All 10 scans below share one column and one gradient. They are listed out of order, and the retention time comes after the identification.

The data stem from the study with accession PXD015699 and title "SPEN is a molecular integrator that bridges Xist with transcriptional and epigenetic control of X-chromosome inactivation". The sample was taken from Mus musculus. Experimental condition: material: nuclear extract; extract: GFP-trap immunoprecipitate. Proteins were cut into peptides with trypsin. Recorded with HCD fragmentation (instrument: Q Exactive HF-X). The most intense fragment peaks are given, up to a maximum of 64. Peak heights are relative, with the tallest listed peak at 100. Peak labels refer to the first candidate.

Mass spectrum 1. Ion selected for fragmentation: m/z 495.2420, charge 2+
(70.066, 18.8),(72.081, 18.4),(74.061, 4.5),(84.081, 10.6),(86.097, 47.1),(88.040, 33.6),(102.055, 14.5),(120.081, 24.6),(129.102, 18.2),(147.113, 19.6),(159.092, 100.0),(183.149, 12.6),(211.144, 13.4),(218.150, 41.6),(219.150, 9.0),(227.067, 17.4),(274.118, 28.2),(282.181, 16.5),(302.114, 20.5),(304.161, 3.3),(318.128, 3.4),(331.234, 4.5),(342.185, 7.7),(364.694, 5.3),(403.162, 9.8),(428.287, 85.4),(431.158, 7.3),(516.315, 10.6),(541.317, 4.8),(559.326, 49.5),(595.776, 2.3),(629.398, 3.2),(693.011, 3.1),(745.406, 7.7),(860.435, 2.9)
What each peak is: {"y1 +K": 147.11, "y2 +A": 218.15, "y3 +I": 331.23, "y4 +P": 428.29, "y5 +M": 559.33, "y6 +W": 745.41, "y7 +D": 860.44, "b3 +[Acetyl]-SDW": 431.16, "y1-18": 129.10, "y6-17^2": 364.69, "b2-18": 227.07, "a1": 102.06, "a3": 403.16, "int(PI-28)": 183.15, "int(PI)": 211.14, "int(DW-28)": 274.12, "int(PIA)": 282.18, "int(DW)": 302.11, "int(WM)": 318.13, "int(MPI)": 342.19, "Imm-P": 70.07, "Imm-K-17": 84.08, "Imm-L/I": 86.10, "Imm-D": 88.04, "Imm-W": 159.09}
Candidate sequences:
- [Acetyl]-SDWMPIAK [0.99]
tR = 77.3 min

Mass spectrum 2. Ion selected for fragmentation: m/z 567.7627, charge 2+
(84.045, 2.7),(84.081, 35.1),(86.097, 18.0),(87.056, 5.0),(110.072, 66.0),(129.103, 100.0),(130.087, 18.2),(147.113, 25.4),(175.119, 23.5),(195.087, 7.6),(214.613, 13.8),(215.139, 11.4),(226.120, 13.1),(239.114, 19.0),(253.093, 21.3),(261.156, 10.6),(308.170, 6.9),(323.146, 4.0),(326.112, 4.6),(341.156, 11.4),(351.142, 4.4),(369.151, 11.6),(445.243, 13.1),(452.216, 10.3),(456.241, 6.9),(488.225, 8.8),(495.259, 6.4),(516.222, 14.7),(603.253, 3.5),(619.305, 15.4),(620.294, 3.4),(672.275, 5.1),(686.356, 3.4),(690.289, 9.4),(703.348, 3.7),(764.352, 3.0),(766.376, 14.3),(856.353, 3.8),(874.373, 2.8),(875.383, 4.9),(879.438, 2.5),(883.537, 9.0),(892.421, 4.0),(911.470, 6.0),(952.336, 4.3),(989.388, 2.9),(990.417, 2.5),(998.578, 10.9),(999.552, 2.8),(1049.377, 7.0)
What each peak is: {"y1 +K": 147.11, "y2 +N": 261.16, "y4 +PS": 445.24, "y6 +SS": 619.31, "y7 +F": 766.38, "y8^2 +H": 452.22, "b4": 369.15, "b5 +F": 516.22, "b6 +S": 603.25, "b7 +S": 690.29, "b9 +PS": 874.37, "y1-18": 129.10, "y1-17": 130.09, "b4-18": 351.14, "b7-18": 672.28, "b9-18": 856.35, "a4": 341.16, "a5": 488.23, "Imm-K-17": 84.08, "Imm-N": 87.06, "Imm-H": 110.07}
Candidate sequences:
- SGSHFSSPSNK [0.99]
tR = 17.6 min

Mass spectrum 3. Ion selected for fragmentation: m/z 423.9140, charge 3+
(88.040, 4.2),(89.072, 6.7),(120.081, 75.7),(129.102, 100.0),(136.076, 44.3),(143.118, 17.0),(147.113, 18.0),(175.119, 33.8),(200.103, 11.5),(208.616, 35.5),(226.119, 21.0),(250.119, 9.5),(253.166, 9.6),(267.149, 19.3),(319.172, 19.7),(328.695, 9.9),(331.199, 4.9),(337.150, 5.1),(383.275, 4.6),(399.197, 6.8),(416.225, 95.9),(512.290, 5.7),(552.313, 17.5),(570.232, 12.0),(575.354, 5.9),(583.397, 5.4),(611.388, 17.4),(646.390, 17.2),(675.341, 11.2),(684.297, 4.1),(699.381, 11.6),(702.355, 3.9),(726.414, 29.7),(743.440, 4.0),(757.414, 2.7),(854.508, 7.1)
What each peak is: {"y1 +R": 175.12, "y3 +GS": 319.17, "y4 +P": 416.23, "y4^2": 208.62, "b3 +IRL": 383.28, "b5 +VE": 611.39, "b6 +D": 726.41, "b7 +K": 854.51, "y4-17": 399.20, "y4-17^2": 200.10, "b2-17": 253.17, "a5": 583.40, "Imm-D": 88.04}
Candidate sequences:
- IRLVEDKPGSR [0.99]
tR = 25.6 min

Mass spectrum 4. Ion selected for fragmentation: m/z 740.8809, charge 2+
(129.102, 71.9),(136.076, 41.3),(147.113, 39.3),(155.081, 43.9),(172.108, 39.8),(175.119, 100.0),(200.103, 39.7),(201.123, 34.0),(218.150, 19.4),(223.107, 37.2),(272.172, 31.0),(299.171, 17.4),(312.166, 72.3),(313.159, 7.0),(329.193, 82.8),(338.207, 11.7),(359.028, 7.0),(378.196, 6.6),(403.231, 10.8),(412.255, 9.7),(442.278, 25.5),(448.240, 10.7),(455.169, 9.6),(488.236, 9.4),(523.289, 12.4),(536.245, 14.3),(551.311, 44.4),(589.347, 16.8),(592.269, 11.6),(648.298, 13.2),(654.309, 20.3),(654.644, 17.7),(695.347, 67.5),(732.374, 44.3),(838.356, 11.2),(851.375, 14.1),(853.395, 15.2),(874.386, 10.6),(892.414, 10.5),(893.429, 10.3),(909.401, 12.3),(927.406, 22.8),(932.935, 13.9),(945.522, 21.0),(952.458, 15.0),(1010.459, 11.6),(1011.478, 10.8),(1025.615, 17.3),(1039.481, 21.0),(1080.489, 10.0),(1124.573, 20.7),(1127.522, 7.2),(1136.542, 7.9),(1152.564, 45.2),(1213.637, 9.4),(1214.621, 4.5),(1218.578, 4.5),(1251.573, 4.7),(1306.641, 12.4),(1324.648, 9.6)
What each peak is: {"y1 +R": 175.12, "y3 +PG": 329.19, "y4 +L": 442.28, "y5 +F": 589.35, "y8 +NEL": 945.52, "y9^2 +R": 551.31, "b4": 536.25, "b7 +NEL": 892.41, "b8 +F": 1039.48, "b9 +L": 1152.56, "b11 +PG": 1306.64, "y3-17": 312.17, "y10-17": 1213.64, "a2": 223.11, "a9": 1124.57, "int(PG)": 155.08, "Imm-Y": 136.08}
Candidate sequences:
- SYERNELFLPGR [0.99]
tR = 46.4 min

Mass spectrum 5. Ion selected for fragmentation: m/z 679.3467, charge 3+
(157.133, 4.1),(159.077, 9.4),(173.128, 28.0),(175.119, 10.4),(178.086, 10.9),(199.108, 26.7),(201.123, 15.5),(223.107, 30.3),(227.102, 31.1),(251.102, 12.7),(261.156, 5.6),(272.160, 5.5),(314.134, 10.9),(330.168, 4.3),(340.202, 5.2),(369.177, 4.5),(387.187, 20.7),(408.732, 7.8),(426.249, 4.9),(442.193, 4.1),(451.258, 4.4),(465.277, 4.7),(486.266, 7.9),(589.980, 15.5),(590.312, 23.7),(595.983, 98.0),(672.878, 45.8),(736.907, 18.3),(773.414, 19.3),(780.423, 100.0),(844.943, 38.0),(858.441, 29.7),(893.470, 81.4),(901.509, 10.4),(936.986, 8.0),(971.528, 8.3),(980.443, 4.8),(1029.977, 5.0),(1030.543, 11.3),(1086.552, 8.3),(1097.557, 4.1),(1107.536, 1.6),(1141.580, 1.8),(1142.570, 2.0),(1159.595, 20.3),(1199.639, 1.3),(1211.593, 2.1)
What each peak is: {"y1 +R": 175.12, "y4 +PGP": 426.25, "y6^2 +PR": 340.20, "y7^2 +H": 408.73, "y8^2 +L": 465.28, "y12^2": 672.88, "y13^2 +Q": 736.91, "y14^2 +S": 780.42, "y15^2 +E": 844.94, "y16^2 +P": 893.47, "y16^3": 595.98, "y17^2 +S": 936.99, "b2 +YS": 251.10, "a2": 223.11, "int(TV-28)": 173.13, "int(PE-28)": 199.11, "int(TV)": 201.12, "int(PE)": 227.10, "int(SPE)": 314.13, "int(PESQ)": 442.19}
Candidate sequences:
- YSPESQSQTVLHPRPGPR [0.99]
tR = 29.7 min

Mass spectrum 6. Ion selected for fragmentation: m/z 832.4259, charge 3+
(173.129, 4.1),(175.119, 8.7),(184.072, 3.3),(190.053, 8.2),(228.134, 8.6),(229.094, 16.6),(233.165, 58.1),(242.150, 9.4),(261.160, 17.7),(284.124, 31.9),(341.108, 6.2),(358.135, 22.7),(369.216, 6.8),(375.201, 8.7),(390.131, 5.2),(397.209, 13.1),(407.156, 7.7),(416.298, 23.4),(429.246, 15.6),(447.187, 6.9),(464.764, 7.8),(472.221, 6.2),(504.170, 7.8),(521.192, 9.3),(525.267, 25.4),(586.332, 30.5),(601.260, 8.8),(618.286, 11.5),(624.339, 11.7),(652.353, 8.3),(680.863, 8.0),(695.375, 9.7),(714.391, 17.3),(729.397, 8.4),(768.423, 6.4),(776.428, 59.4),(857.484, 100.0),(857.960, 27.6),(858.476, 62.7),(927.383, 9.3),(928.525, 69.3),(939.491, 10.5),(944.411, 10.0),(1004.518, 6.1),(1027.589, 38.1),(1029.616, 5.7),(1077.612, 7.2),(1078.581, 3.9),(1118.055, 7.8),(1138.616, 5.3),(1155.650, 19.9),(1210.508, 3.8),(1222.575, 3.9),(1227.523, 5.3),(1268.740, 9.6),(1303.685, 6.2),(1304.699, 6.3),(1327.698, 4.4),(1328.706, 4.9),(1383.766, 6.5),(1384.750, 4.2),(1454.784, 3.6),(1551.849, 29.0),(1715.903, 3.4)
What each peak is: {"y3 +LRK": 416.30, "y7": 857.48, "y7^2": 429.25, "y8 +A": 928.53, "y8^2": 464.76, "y9 +V": 1027.59, "y10 +Q": 1155.65, "y11 +L": 1268.74, "y12 +D": 1383.77, "y13 +A": 1454.78, "y14 +P": 1551.85, "y14^2": 776.43, "y15^2 +Y": 857.96, "y16^2 +Y": 939.49, "y19^2 +NNE": 1118.06, "b2 +FI": 261.16, "b3 +N": 375.20, "b5 +NE": 618.29, "b7 +YY": 944.41, "b10 +PAD": 1227.52, "y10-17": 1138.62, "b4-17": 472.22, "b5-17": 601.26, "b7-17": 927.38, "b10-17": 1210.51, "a2": 233.17, "int(IN)": 228.13, "int(NN)": 229.09, "int(LQ)": 242.15, "int(PAD)": 284.12, "int(NNE)": 358.14, "int(VAPT)": 369.22, "int(PADL)": 397.21, "int(NEY)": 407.16, "int(YPAD)": 447.19, "int(PADLQ)": 525.27, "int(PADLQV)": 624.34}
Candidate sequences:
- FINNEYYPADLQVAPTQDLRK [0.99]
tR = 64.3 min

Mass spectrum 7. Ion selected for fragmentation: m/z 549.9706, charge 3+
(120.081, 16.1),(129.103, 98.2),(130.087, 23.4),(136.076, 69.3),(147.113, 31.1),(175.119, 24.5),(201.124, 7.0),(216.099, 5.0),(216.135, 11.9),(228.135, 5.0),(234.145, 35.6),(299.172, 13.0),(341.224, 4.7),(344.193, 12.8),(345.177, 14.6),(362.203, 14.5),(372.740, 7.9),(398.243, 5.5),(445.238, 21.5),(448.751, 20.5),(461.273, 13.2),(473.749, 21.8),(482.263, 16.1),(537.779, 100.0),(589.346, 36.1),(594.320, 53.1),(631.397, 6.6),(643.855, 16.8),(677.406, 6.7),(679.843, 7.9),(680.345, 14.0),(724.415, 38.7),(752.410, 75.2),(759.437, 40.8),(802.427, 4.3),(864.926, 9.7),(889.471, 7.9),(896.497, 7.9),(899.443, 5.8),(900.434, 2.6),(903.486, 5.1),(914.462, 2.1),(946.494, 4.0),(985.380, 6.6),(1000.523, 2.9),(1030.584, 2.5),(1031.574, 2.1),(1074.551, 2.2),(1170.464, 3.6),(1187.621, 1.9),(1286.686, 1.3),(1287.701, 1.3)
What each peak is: {"y1 +K": 147.11, "y2 +S": 234.15, "y3 +Q": 362.20, "y4 +V": 461.27, "y7 +GQI": 759.44, "y8 +H": 896.50, "y8^2": 448.75, "b5": 589.35, "b6 +Y": 752.41, "b7 +H": 889.47, "b7^2": 445.24, "b8 +G": 946.49, "b8^2": 473.75, "b9 +Q": 1074.55, "b9^2": 537.78, "b10^2 +I": 594.32, "b11^2 +V": 643.86, "y1-18": 129.10, "y1-17": 130.09, "y2-18": 216.14, "y3-18": 344.19, "y3-17": 345.18, "a6": 724.42, "int(QS)": 216.10, "int(VQ)": 228.14, "int(GQI)": 299.17, "int(GQIV)": 398.24, "Imm-Y": 136.08}
Candidate sequences:
- RVLGYYHGQIVQSK [0.99]
tR = 31.0 min

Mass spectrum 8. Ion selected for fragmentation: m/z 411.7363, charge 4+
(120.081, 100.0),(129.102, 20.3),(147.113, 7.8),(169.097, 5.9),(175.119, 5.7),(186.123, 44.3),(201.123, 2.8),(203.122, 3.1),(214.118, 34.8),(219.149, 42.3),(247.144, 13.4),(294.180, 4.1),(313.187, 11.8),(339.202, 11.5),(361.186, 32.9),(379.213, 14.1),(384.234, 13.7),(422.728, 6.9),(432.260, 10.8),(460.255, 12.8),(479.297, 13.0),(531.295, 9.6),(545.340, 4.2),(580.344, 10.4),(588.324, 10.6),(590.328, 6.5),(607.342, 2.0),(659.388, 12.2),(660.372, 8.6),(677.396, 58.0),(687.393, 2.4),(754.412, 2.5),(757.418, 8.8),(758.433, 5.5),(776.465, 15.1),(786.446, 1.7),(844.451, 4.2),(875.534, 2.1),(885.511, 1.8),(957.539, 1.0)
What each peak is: {"y1 +R": 175.12, "y4 +ELK": 545.34, "y5 +D": 660.37, "y6 +P": 757.42, "y6^2": 379.21, "y7 +S": 844.45, "y7^2": 422.73, "y8 +L": 957.54, "b3 +RVQ": 384.23, "b5 +FG": 588.32, "b6 +V": 687.39, "b2-17^2": 120.08}
Candidate sequences:
- RVQFGVLSPDELKR [0.99]
Likely co-fragmented peptide: FVNVVPTFGKK (3+, m/z 412.58): y1 147.11, b2 247.14, b3 361.19, b4 460.26, y4 479.30, y5 580.34, y6 677.40, y7 776.47, y8 875.53
tR = 47.8 min

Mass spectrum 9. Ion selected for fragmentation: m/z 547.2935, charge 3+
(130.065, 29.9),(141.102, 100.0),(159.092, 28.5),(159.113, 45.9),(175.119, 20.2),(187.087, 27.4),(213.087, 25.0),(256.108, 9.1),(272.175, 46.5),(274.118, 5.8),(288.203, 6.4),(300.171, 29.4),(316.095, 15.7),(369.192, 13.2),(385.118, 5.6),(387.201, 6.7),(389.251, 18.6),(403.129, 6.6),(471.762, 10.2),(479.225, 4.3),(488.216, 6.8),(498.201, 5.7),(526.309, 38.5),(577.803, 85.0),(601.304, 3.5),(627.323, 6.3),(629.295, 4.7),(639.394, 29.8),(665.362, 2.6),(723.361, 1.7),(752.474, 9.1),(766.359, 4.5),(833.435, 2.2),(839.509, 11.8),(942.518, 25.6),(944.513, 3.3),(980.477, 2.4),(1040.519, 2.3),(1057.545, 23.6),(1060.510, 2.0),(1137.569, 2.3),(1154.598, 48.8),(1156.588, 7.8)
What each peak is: {"y1 +R": 175.12, "y2 +L": 288.20, "y3 +T": 389.25, "y4 +H": 526.31, "y5 +L": 639.39, "y6 +L": 752.47, "y7 +S": 839.51, "y8 +C": 942.52, "y8^2": 471.76, "y9 +D": 1057.55, "y10 +P": 1154.60, "y10^2": 577.80, "b2 +LW": 300.17, "b3 +S": 387.20, "y9-17": 1040.52, "y10-17": 1137.57, "b3-18": 369.19, "a2": 272.18, "int(PD)": 213.09, "int(WS-18)": 256.11, "int(WS)": 274.12, "int(PDC)": 316.10, "int(PDCS)": 403.13, "int(PDCSLL)": 629.30, "Imm-W": 159.09}
Candidate sequences:
- LWSVPDCSLLHTLR [0.99]
tR = 77.6 min

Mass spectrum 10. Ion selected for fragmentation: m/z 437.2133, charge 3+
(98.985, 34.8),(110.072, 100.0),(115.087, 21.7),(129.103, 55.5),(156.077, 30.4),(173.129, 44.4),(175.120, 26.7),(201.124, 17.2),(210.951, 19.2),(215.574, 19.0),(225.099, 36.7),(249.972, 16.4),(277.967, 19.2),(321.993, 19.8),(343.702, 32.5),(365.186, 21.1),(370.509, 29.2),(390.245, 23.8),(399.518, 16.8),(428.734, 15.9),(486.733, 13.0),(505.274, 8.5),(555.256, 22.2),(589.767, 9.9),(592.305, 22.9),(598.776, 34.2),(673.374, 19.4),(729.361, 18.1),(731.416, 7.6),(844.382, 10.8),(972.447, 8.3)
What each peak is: {"y1 +R": 175.12, "y3 +KS": 390.25, "y4 +D": 505.27, "y5 +S": 592.31, "y6 +H": 729.36, "y6^2": 365.19, "y7 +D": 844.38, "y8 +Q": 972.45, "y8^2": 486.73, "y9^2 +H": 555.26, "y9^3": 370.51, "y10^2 +S": 598.78, "y10^3": 399.52, "b2 +IS": 201.12, "y10-18^2": 589.77, "a2": 173.13, "int(SH)": 225.10, "Imm-H": 110.07}
Candidate sequences:
- ISHQDHSDKSR [0.99]
tR = 15.1 min